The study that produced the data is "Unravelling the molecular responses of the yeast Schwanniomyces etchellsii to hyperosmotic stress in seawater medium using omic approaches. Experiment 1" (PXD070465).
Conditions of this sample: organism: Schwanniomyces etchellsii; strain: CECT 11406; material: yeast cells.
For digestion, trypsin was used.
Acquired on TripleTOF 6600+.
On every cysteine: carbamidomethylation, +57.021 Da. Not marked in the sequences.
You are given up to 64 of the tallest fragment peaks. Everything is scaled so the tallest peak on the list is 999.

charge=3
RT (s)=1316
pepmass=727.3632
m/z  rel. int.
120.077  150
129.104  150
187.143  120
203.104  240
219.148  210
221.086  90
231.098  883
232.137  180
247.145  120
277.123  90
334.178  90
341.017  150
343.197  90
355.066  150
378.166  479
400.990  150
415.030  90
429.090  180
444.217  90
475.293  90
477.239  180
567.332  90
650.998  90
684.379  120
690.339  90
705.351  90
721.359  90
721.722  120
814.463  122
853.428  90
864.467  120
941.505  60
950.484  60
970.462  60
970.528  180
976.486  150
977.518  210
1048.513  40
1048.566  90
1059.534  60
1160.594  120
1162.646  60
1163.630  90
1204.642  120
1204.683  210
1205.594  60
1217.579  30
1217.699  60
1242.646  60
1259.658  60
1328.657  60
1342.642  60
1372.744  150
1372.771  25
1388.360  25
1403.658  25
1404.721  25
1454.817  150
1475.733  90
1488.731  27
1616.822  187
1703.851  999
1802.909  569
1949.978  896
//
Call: TEFVSEDLVTSERPDLGSAK (confidence 0.90)
Modifications: none | Matched intensity: 56% | Backbone bonds with an ion: 9 of 19 | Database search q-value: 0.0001 | Neutral mass: 2179.068 Da | Order not fixed by the main ion series: T1-E2, E6-D7, S11-D15, L16-K20
Identified fragments: 129.104 is y1-H2O; 203.104 is a2; 219.148 is internal FV-CO; 231.098 is b2; 247.145 is internal FV; 334.178 is internal FVS; 378.166 is b3; 475.293 is y5; 477.239 is b4; 721.359 is prec-H2O+++; 1059.534 is y10; 1160.594 is y11; 1242.646 is y12-NH3; 1259.658 is y12; 1372.744 is y13; 1616.822 is y15; 1703.851 is y16; 1802.909 is y17; 1949.978 is y18